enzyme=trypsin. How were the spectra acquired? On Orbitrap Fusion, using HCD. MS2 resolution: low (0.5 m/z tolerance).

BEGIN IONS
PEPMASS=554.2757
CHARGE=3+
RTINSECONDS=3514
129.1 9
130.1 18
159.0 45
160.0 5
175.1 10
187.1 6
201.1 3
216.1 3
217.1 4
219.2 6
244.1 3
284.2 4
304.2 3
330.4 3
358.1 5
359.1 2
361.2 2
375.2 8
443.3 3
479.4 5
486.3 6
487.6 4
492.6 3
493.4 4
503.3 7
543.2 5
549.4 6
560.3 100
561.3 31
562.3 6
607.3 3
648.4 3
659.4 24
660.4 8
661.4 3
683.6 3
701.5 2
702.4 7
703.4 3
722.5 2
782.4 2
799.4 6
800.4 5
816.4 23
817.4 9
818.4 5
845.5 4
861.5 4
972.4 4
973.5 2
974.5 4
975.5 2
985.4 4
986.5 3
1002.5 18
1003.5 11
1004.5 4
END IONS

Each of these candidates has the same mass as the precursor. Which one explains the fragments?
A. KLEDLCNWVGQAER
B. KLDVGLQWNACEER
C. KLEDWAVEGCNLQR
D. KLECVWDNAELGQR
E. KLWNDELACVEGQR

The answer is A.

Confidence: 99%
Peak identities:
mz,ion
175.1,y1
304.2,y2
375.2,y3
503.3,y4
560.3,y5
659.4,y6
845.5,y7
702.4,b6
816.4,b7
1002.5,b8
358.1,y3-NH3
543.2,y5-NH3
799.4,b7-NH3
985.4,b8-NH3
159.0,imm(W)
561.3,y5 isotope
660.4,y6 isotope
703.4,b6 isotope
817.4,b7 isotope
986.5,b8-NH3 isotope
1003.5,b8 isotope